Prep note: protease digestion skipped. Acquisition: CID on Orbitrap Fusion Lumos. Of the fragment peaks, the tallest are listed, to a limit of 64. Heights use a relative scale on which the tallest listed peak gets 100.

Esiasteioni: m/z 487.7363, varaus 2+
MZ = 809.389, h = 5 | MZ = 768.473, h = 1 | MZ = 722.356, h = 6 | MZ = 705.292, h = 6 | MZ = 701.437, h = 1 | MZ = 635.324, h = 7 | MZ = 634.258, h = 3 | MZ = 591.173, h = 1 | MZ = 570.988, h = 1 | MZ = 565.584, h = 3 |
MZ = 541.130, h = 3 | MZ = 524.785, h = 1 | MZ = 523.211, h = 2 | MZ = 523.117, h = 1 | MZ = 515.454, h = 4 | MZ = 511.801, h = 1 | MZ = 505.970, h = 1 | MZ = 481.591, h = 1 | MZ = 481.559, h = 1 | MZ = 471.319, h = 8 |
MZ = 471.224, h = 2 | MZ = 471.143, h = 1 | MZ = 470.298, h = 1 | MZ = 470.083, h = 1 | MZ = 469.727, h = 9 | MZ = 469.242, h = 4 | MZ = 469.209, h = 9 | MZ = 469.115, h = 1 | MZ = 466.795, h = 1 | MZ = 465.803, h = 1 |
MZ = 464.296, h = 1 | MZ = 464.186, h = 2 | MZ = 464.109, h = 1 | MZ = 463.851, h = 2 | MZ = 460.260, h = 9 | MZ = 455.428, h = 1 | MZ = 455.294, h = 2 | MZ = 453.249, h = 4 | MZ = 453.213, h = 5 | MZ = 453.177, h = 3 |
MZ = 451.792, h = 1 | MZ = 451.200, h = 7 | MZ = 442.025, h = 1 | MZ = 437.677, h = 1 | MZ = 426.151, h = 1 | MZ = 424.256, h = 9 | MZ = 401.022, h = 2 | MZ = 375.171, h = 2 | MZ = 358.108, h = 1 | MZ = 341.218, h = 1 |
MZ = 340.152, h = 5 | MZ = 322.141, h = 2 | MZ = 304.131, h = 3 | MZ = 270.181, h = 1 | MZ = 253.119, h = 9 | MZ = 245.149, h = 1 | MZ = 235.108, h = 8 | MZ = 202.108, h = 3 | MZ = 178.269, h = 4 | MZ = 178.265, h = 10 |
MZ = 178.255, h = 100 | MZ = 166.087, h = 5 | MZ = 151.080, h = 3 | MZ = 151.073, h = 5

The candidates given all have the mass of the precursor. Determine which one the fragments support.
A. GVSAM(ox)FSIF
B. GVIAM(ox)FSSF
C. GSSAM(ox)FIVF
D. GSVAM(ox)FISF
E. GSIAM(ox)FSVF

The answer is B. The b and y ion matches total 2 for A, 10 for B, 2 for C, 4 for D and 2 for E.

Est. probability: 99%
Labelled peaks: 166.087 is y1 | 235.108 is y2-H2O | 253.119 is y2 | 270.181 is b3 | 322.141 is y3-H2O | 340.152 is y3 | 341.218 is b4 | 424.256 is b5-CH4SO | 469.209 is y4-H2O | 634.258 is y5 | 635.324 is b6 | 705.292 is y6 | 722.356 is b7 | 809.389 is b8